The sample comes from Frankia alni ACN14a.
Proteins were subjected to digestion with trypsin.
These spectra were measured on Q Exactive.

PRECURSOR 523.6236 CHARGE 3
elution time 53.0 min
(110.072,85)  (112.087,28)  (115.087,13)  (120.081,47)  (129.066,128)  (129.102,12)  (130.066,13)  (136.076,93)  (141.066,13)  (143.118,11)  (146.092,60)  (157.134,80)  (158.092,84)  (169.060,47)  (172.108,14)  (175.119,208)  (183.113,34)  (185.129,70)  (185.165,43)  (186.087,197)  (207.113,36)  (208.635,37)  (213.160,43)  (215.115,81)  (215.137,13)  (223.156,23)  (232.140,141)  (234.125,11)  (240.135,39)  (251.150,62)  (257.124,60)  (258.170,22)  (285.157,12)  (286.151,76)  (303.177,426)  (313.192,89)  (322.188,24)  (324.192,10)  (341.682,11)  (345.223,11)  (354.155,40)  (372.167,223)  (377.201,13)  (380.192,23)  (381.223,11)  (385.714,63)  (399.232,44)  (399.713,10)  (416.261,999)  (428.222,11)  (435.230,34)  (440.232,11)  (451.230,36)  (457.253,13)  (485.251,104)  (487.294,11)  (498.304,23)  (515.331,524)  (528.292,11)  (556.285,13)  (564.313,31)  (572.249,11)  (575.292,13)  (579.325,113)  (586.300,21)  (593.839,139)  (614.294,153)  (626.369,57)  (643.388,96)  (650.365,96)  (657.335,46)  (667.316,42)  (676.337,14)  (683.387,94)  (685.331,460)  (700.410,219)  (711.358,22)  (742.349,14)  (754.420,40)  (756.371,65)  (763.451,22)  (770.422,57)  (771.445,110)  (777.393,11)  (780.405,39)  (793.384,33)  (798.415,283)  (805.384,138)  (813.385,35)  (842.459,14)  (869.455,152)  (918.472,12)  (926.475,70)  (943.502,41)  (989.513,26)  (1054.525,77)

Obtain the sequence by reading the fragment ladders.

Neutral mass 1567.849 Da (precursor m/z 523.6236, 3+).

y ions in order from the C-terminus, measured from water plus a proton (19.018):
y1 175.119: +156.101 = R
y2 232.140: +57.021 = G
y3 303.177: +71.037 = A
y4 416.261: +113.084 = L/I
y5 515.331: +99.070 = V
y6 643.388: +128.057 = Q
y7 700.410: +57.022 = G
y8 771.445: +71.035 = A
Gap between the last y ion and the whole peptide (MH+): 797.41 = residues left unassigned

b series | from N-terminus | start H+ (1.007):
b? 372.167: +371.160 = residues left unassigned
b? 485.251: +113.084 = L/I
b? 614.294: +129.043 = E
b? 685.331: +71.037 = A
b? 798.415: +113.084 = L/I
b? 869.455: +71.040 = A
b? 926.475: +57.020 = G
b? 1054.525: +128.050 = Q

These singly charged ions give only part of the sequence: <gap 371.160>LEALAGQVLAGR. L = Leu or Ile.

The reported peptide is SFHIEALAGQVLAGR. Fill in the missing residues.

- SFH: calculated 371.159, observed 371.160
Its calculated mass is 1567.847 Da, and the precursor gives 1567.849.

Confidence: confident
Matched peaks: immonium H (110.072); immonium R-NH3 (112.087); immonium F (120.081); int AG (129.066); int AL-CO (157.134); y1-NH3 (158.092); y1 (175.119); int AL (185.129); int VL-CO (185.165); int GQ (186.087); a2 (207.113); y4 2+ (208.635); int VL (213.160); y2-NH3 (215.115); int HI-CO (223.156); y2 (232.140); b4-H2O 2+ (234.125); int HI (251.150); int AGQ (257.124); y5 2+ (258.170); int GQV (285.157); y3-NH3 (286.151); y3 (303.177); b3-H2O (354.155); b3 (372.167); int HIE (380.192); y4-NH3 (399.232); b7 2+ (399.713); y4 (416.261); b8 2+ (435.230); int HIEA (451.230); a4 (457.253); b4 (485.251); y5-NH3 (498.304); y5 (515.331); a5 (586.300); b5 (614.294); y6 (643.388); a6 (657.335); b6-H2O (667.316); y7-NH3 (683.387); b6 (685.331); y7 (700.410); y8-NH3 (754.420); a7 (770.422); y8 (771.445); b7-H2O (780.405); b7 (798.415); b8 (869.455); b9 (926.475); b10 (1054.525)